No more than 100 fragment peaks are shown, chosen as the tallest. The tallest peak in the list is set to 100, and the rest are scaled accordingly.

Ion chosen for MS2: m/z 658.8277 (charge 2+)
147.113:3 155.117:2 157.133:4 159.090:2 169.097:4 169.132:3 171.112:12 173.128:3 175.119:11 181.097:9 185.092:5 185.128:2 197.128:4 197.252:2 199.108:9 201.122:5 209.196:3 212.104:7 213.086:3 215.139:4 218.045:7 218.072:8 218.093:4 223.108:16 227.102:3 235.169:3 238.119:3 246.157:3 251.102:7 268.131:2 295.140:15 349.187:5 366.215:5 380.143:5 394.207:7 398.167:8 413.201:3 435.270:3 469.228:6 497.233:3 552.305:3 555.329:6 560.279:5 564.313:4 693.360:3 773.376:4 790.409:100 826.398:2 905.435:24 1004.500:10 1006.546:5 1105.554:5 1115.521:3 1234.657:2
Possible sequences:
#1 GGPTVDPEELFR (prob. 0.99)
Chemical formula: C58H89N15O20; Precursor mass error: +0.0 ppm; Share of listed intensity explained: 64%; Backbone bonds with an ion: 8 of 11; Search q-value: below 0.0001; Protein's organism: Homo sapiens; Precursor neutral mass: 1315.641 Da; Order not shown by the fragments: G1-P3, L10-F11
Interpreted peaks: 790.409 (y6); 905.435 (y7); 295.140 (b4-H2O); 171.112 (int. PT-CO); 175.119 (y1); 1004.500 (y8); 199.108 (int. PT); 181.097 (int. PT-H2O); 394.207 (b5-H2O); 212.104 (b3); 469.228 (int. PEEL); 1105.554 (y9); 201.122 (int. TV); 185.092 (int. DP-CO); 564.313 (y4); 773.376 (y6-NH3); 227.102 (int. PE); 413.201 (int. PTVD); 435.270 (y3); 213.086 (int. DP); 693.360 (y5); 173.128 (int. TV-CO)

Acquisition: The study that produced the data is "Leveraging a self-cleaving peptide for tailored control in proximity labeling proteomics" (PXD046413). Taxonomy: Homo sapiens. The sample: material: cells; extract: streptavidin pull-down of biotinylated proteins. Digestion of the proteins employed trypsin. Measured on Q Exactive HF. Where isotope peaks gave a fragment's charge, it was converted to its singly charged m/z.